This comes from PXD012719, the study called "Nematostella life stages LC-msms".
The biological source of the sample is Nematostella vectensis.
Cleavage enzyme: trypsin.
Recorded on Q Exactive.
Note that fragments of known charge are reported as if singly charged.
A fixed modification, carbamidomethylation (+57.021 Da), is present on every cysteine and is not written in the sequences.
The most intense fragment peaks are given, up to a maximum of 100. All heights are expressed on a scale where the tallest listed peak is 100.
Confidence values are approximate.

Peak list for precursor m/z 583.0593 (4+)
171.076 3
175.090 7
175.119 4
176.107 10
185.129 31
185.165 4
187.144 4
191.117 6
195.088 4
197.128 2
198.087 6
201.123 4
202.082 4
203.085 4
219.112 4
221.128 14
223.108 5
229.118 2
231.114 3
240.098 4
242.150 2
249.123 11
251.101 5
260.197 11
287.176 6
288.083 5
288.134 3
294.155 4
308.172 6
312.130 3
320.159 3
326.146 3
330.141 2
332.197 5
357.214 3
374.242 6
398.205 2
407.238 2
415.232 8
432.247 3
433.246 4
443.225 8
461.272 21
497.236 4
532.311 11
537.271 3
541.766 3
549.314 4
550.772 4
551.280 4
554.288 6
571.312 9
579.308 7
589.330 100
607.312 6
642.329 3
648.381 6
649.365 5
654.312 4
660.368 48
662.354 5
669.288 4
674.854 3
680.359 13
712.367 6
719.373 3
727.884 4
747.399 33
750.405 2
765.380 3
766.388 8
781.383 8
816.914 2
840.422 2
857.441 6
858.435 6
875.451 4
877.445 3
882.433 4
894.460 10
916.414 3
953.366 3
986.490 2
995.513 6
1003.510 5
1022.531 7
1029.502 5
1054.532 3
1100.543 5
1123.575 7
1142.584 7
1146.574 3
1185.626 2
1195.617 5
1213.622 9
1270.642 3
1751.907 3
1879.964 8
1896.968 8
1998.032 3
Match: IAFTGSTEVGHIIQQSAGASNLK (prob. 99%)
Modifications: none
Formula: C101H165N29O34
Calculated monoisotopic mass: 2328.2074 Da
Intensity explained: 62%
Backbone bonds with an ion: 14 of 22
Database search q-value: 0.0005
Source protein: Aldehyde dehydrogenase domain-containing protein (NEMVEDRAFT_v1g179476, A7RLS5)
Organism: Nematostella vectensis
Measured neutral mass: 2328.208 Da
Order not fixed by the main ion series: I1-A2, G5-H11, L22-K23
Matched peaks:
- 589.330: y6
- 660.368: y7
- 747.399: y8
- 185.129: b2
- 461.272: y4
- 221.128: int. FT-CO
- 249.123: int. FT
- 532.311: y5
- 260.197: y2
- 1213.622: b12
- 1896.968: y19
- 1879.964: y19-NH3
- 415.232: b4-H2O
- 191.117: int. AF-CO
- 858.435: y9-NH3
- 857.441: y9-H2O
- 374.242: y3
- 308.172: int. GHI
- 607.312: b12++
- 332.197: b3
- 1195.617: b12-H2O
- 1100.543: b11
- 1003.510: y10
- 201.123: int. EV-CO
- 727.884: b14++
- 219.112: int. AF
- 202.082: int. SN
- 294.155: int. VGH
- 195.088: int. GH
- 875.451: y9
- 433.246: b4
- 550.772: b11++
- 541.766: b11-H2O++
- 357.214: y3-NH3
- 231.114: int. FT-H2O
- 320.159: int. AFT
- 719.373: b14-NH3++
- 1998.032: y20
- 330.141: int. GASN
- 986.490: y10-NH3
- 1185.626: a12
- 242.150: int. IQ
- 229.118: int. EV
- 407.238: int. VGHI